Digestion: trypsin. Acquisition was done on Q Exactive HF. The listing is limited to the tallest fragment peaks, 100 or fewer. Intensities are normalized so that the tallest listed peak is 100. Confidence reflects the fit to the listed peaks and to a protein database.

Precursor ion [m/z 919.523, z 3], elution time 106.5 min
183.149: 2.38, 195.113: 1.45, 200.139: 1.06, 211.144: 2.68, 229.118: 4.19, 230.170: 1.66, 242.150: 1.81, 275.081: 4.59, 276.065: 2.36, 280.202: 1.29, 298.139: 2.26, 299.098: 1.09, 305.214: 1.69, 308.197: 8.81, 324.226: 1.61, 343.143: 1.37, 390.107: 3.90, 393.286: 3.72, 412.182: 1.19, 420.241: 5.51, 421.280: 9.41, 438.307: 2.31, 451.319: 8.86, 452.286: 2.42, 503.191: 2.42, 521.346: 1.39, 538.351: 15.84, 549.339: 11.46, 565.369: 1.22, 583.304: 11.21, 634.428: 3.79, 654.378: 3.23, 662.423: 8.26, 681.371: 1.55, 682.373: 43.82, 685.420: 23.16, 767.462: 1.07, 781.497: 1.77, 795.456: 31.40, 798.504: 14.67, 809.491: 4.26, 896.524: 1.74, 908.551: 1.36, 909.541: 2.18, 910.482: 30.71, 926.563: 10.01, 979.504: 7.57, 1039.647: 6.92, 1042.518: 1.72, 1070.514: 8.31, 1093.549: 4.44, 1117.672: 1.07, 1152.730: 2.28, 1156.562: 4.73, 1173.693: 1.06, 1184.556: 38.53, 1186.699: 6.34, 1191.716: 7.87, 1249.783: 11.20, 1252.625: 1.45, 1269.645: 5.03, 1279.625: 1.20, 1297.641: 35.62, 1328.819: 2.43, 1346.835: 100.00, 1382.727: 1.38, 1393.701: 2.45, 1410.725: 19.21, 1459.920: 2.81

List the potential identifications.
{"[+304.2071]-DYVLDC[+57.0215]NILPPLLQLFSK[+304.2071]": "99%"}

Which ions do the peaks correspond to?
451.319 is y1, 538.351 is y2, 685.420 is y3, 798.504 is y4, 926.563 is y5, 1039.647 is y6, 1152.730 is y7, 1249.783 is y8, 1346.835 is y9, 1459.920 is y10, 420.241 is b1, 583.304 is b2, 682.373 is b3, 795.456 is b4, 910.482 is b5, 1070.514 is b6, 1184.556 is b7, 1297.641 is b8, 1410.725 is b9, 908.551 is y5-H2O, 909.541 is y5-NH3, 1328.819 is y9-H2O, 1279.625 is b8-H2O, 1393.701 is b9-NH3, 654.378 is a3, 767.462 is a4, 1042.518 is a6, 1156.562 is a7, 1269.645 is a8, 1382.727 is a9, 183.149 is LP-CO internal, 195.113 is PP internal, 211.144 is LP internal, 229.118 is LD internal, 242.150 is LQ internal, 275.081 is C[+57.0215]N internal, 276.065 is DC[+57.0215] internal, 308.197 is LPP internal, 324.226 is ILP internal, 390.107 is DC[+57.0215]N internal, 421.280 is ILPP internal, 452.286 is PLLQ internal, 503.191 is LDC[+57.0215]N internal, 549.339 is PPLLQ internal, 565.369 is PLLQL internal, 662.423 is PPLLQL internal, 305.214 is whole tag

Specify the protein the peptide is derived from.
Importin subunit alpha-5 (Kpna1, P83953), residues 205 to 222.

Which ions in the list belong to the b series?
b1, b2, b3, b4, b5, b6, b7, b8 and b9.

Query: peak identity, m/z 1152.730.
The peak at m/z 1152.730 comes from y7, that is, the last 7 residues (LLQLFSK), charge 1+.